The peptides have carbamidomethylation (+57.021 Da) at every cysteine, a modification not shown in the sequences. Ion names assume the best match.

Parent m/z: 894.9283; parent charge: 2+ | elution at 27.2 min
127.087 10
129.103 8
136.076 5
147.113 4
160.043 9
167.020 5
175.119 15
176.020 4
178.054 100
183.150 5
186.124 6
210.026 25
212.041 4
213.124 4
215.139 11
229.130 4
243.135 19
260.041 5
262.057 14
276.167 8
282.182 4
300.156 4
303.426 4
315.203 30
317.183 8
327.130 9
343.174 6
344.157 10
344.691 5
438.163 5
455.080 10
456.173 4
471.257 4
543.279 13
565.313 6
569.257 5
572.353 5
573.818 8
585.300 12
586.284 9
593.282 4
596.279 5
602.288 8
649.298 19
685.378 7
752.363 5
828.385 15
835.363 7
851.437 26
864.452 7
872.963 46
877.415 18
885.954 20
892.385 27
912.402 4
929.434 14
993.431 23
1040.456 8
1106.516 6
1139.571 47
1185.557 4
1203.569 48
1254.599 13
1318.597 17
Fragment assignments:
175.119	y1
276.167	y2
649.298	y5
835.363	y7
892.385	y8
993.431	y9
1106.516	y10
1203.569	y11
602.288	y11^2+
1318.597	y12
243.135	b2
300.156	b3
471.257	b4
586.284	b5
585.300	y5-64
828.385	y8-64
929.434	y9-64
1139.571	y11-64
1185.557	y11-18
593.282	y11-18^2+
1254.599	y12-64
569.257	b5-17
215.139	a2
344.157	GK[+43.0058]D internal
Peptide call: IEGK[+43.0058]DPLTGGEPM[+15.9949]ETR (0.85)
Mods: carbamylation on K4 and oxidation on M13
Molecular formula: C73H121N21O29S
Error: +3.4 ppm
Bond coverage: 11 of 15
Protein's organism: Candidatus Nitrospira
Observed mass: 1787.842 Da

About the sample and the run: Sampled organism(s): Candidatus Nitrospira inopinata. Cells lysed in urea/thiourea, reduced with DTT, alkylated with iodoacetamide, trypsin digested, desalted on C18 ZipTips; nanoLC-MS on Q Exactive HF, Orbitrap MS 350-1550 m/z at 120,000 resolution. Digest: trypsin. MS instrument: Q Exactive HF | fragmentation: HCD.